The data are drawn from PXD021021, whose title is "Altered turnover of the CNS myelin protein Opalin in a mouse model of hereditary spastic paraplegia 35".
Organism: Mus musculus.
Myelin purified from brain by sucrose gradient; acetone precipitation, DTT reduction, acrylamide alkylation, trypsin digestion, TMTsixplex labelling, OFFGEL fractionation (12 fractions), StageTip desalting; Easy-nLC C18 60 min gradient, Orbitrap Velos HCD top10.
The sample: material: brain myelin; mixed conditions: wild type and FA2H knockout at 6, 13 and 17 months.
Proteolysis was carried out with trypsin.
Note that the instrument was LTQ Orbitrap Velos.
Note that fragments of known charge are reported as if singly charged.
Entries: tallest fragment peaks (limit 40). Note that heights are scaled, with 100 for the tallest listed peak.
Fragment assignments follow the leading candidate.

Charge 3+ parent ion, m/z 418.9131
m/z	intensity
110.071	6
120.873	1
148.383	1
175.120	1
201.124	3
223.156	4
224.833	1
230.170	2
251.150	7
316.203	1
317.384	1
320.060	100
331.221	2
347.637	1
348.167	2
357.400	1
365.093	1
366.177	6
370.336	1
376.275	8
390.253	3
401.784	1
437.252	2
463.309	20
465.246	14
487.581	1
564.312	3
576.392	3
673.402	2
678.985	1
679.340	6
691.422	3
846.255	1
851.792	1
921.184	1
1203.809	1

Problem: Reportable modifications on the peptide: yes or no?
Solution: Yes, modified as follows: a TMT 6/10/11-plex tag on K9.

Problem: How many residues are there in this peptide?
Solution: Number of residues: 9.

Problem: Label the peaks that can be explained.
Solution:
376.28	y1 +K(+229.16)
463.31	y2 +S
576.39	y3 +L
691.42	y4 +D
251.15	b2 +HL
366.18	b3 +D
465.25	b4 +V
564.31	b5 +V
679.34	b6 +D
673.40	y4-H2O
348.17	b3-H2O
223.16	a2
437.25	a4
110.07	Imm-H
230.17	cleaved tag

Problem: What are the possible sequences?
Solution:
1. HLDVVDLSK(+229.16), probability 99%

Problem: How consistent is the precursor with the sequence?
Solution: Theoretical m/z = 418.9134, thus error = -0.6 ppm.

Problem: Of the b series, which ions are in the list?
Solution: b2, b3, b4, b5 and b6.

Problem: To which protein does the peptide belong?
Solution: Leucine-rich repeat-containing protein 57 (Lrrc57, Q9D1G5), residues 132 to 140.